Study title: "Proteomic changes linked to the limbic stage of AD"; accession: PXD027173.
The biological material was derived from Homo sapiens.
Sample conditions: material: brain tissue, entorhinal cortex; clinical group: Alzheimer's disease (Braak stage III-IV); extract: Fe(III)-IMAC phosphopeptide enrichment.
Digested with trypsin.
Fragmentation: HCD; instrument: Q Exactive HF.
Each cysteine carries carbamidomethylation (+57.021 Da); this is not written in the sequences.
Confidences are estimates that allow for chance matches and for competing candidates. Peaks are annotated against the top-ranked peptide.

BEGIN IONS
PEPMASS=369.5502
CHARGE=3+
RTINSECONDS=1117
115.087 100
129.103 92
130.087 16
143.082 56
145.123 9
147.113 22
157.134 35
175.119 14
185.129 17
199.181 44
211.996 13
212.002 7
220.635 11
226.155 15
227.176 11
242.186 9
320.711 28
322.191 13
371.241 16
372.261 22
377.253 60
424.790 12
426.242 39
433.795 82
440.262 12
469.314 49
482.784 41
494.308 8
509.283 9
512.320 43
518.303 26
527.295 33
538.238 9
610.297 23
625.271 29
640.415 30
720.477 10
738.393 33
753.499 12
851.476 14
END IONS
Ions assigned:
147.11,y1
372.26,y3
610.30,y5
738.39,y6
851.48,y7
426.24,y7(2+)
482.78,y8(2+)
322.19,y8(3+)
518.30,y9(2+)
143.08,b2
129.10,y1-H2O
130.09,y1-NH3
512.32,y5-H3PO4
640.42,y6-H3PO4
320.71,y6-H3PO4(2+)
753.50,y7-H3PO4
377.25,y7-H3PO4(2+)
433.80,y8-H3PO4(2+)
469.31,y9-H3PO4(2+)
115.09,a2
157.13,AL-CO internal
185.13,AL internal
199.18,LL-CO internal
226.16,PK internal
227.18,LL internal
242.19,LK internal
Best candidate: AALLKAS[Phospho]PKK, probability 99%
Formula: C47H88N13O15P; Calculated monoisotopic mass: 1105.6260 Da; Precursor mass error: +2.5 ppm; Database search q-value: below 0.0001; Protein match: Large ribosomal subunit protein eL14 (RPL14, P50914); Residues: 133-142; Species: Homo sapiens; Precursor neutral mass: 1105.629 Da